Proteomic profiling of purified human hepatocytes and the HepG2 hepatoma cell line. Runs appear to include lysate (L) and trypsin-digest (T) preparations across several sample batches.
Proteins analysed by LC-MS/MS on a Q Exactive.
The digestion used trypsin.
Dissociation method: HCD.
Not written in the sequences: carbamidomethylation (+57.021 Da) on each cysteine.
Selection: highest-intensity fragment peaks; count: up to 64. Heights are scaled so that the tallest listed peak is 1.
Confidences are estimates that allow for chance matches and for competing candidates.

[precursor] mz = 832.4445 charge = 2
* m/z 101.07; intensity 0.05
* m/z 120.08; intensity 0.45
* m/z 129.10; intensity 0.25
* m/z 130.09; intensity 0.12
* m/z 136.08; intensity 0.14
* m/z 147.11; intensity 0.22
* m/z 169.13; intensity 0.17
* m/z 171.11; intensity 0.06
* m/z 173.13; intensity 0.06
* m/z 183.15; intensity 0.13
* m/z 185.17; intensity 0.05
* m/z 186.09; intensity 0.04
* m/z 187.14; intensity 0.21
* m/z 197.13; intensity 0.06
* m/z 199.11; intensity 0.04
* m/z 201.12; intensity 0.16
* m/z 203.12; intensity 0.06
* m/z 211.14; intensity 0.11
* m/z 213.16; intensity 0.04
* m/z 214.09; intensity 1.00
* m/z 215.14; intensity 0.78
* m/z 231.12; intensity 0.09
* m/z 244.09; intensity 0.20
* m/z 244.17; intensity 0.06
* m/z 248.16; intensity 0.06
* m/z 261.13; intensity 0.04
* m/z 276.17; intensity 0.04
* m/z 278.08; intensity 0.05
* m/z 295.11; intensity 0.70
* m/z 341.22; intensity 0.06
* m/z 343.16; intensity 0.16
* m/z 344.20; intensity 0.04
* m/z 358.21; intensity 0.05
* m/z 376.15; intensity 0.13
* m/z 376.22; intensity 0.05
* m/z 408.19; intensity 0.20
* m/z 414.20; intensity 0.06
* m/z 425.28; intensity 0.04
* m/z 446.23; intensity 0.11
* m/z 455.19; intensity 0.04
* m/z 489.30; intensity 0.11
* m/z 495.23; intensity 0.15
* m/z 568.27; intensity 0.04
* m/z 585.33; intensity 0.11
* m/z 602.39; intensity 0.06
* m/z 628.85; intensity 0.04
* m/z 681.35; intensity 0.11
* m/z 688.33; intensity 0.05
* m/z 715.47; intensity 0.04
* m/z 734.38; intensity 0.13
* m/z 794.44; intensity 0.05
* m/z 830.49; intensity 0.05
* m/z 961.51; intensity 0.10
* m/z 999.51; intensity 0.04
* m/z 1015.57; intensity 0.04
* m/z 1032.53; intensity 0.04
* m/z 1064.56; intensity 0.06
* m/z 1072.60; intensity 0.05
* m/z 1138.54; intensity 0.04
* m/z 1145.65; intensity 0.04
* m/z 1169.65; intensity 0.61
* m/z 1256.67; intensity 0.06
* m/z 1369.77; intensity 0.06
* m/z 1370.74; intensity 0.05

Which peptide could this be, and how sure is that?
FM(+15.99)LSPGNADILIQTK, probability 99%

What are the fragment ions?
y1 at 147.11; y2 at 248.16; y3 at 376.22; y4 at 489.30; y5 at 602.39; y6 at 715.47; y7 at 830.49; y9 at 1015.57; y10 at 1072.60; y11 at 1169.65; y11++ at 585.33; y12 at 1256.67; y12++ at 628.85; y13 at 1369.77; b2 at 295.11; b3 at 408.19; b4 at 495.23; y1-H2O at 129.10; y1-NH3 at 130.09; y3-H2O at 358.21; internal PGNAD at 455.19; imm Q at 101.07; imm F at 120.08